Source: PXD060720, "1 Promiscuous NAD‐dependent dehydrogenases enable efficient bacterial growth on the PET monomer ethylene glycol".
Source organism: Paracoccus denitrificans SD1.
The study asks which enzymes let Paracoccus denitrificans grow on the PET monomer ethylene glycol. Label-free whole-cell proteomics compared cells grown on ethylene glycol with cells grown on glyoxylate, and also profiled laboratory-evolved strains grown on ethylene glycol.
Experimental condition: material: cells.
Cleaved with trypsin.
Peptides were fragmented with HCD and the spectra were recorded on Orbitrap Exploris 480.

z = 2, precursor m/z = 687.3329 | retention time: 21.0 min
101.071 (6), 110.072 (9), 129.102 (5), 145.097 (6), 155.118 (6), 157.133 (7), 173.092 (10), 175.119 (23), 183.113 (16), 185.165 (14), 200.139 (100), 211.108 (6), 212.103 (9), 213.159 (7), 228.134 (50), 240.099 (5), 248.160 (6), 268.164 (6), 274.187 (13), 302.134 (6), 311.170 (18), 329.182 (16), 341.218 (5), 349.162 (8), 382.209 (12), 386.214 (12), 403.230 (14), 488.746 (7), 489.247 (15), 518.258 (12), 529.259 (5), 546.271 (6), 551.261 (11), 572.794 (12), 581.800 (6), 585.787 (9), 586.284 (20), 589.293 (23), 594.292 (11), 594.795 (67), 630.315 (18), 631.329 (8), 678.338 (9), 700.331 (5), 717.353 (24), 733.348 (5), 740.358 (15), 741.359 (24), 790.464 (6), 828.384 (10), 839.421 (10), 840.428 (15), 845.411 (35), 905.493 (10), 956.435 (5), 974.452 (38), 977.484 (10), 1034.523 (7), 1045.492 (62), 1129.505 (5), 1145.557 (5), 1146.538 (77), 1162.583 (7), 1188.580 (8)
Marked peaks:
ion	m/z
imm Q	101.071
internal TA-CO	145.097
internal TA	173.092
y1+	175.119
a2+	200.139
b2-NH3+	211.108
b2+	228.134
y2+	274.187
internal TAE	302.134
b3-H2O+	311.170
b3+	329.182
b4-H2O+	382.209
y3+	403.230
y4+	518.258
b5+	529.259
y5+	589.293
y11++	630.315
p-H2O++	678.338
y6-NH3+	700.331
y6+	717.353
y7-NH3+	828.384
y7+	845.411
y8-H2O+	956.435
y8+	974.452
y9+	1045.492
y10-NH3+	1129.505
y10+	1146.538
Proposed sequence: NLTAEQQADEVR 99%
Calculated monoisotopic mass: 1372.6583 Da
Bonds covered: 11 of 11
Protein match: Inosine-5'-monophosphate dehydrogenase (guaB, A1AZL0)
Protein positions: 71-82
Taxon: Paracoccus denitrificans
Measured neutral mass: 1372.651 Da